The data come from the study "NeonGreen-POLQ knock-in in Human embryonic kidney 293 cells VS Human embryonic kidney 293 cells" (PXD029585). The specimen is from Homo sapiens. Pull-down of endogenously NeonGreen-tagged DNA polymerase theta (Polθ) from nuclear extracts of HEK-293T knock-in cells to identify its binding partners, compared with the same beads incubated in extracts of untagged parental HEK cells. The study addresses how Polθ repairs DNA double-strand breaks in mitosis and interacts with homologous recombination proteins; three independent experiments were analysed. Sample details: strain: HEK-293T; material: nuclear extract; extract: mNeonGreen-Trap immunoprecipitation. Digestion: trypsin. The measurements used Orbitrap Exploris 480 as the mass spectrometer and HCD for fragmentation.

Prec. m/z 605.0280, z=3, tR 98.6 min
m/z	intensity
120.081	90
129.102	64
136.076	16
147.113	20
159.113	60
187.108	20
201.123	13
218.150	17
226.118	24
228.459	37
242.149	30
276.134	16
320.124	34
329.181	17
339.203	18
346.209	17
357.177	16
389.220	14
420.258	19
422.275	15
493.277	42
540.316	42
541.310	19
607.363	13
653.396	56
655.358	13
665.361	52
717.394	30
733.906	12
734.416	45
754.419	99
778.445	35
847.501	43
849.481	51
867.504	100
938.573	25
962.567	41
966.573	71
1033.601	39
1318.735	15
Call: VNGRVLDLVLQLFQAK
Estimated confidence: high
Competing matches: none close
Modified residues: none | Formula: C83H141N23O22 | Monoisotopic mass: 1812.0622 Da | Mass error: +0.0 ppm | Share of listed intensity explained: 54% | Protein match: DNA-directed RNA polymerase, mitochondrial (POLRMT, O00411) | Position in protein: 709-724 | Organism: Homo sapiens | Observed mass: 1812.062 Da | Order not shown by the fragments: V1-D7, Q11-L12
Peaks accounted for: 867.50 -> b8, 754.42 -> b7, 120.08 -> F immonium, 966.57 -> b9, 129.10 -> y1-H2O, 734.42 -> y6, 847.50 -> y7, 493.28 -> y4, 242.15 -> LQ internal, 717.39 -> y6-NH3, 938.57 -> a9, 147.11 -> y1, 218.15 -> y2, 329.18 -> y3-NH3, 346.21 -> y3, 276.13 -> FQ internal, 389.22 -> QLF internal, 201.12 -> y2-NH3
Looks chimeric with: SVKPQILSVFGDIALAIGGEFKK, 4+, precursor 605.10. Ions: 187.11 -> b2, 422.28 -> y3, 540.32 -> b5, 653.40 -> b6, 665.36 -> y6, 778.45 -> y7, 849.48 -> y8, 962.57 -> y9, 1033.60 -> y10, 1318.74 -> y13